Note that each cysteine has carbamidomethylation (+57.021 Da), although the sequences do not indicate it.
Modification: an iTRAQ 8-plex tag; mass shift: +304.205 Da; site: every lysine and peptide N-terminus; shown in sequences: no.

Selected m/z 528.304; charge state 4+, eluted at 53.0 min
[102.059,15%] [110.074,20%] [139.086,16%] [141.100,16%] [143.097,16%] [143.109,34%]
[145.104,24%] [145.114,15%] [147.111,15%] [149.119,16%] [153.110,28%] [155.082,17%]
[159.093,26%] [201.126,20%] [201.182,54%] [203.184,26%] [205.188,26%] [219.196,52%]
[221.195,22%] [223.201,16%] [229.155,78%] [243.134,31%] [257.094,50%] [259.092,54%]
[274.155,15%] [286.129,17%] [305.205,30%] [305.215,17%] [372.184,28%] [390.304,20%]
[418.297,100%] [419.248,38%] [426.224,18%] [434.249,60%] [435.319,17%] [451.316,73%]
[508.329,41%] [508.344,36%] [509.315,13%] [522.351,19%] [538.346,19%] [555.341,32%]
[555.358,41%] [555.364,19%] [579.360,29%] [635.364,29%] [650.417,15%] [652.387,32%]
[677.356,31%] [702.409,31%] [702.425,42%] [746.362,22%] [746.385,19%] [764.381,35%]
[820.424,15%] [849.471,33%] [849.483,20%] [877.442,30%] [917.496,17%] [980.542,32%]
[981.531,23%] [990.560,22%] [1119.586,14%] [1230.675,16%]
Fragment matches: y1+ at 451.32, b1+ at 434.25, y2+ at 508.34, b4+ at 764.38, b3+ at 677.36, Imm-W at 159.09, b6+ at 990.56, b4-H2O+ at 746.39, y4+ at 650.42, b7+ at 1119.59
Best match: EWGSLLEELVAAGK
Chance of being right: 0.99
Modified residues: only the fixed ones; Bonds covered: 8 of 13; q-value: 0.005; From protein: ATP-dependent 6-phosphofructokinase (PFKL, A0ABI7XWV2); Observed mass: 2109.187 Da

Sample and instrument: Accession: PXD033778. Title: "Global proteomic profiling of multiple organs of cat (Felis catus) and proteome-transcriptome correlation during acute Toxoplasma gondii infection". organism=Felis catus. Sample details: time: 7 days post-infection. Digestion enzyme: trypsin. Spectra from TripleTOF 5600.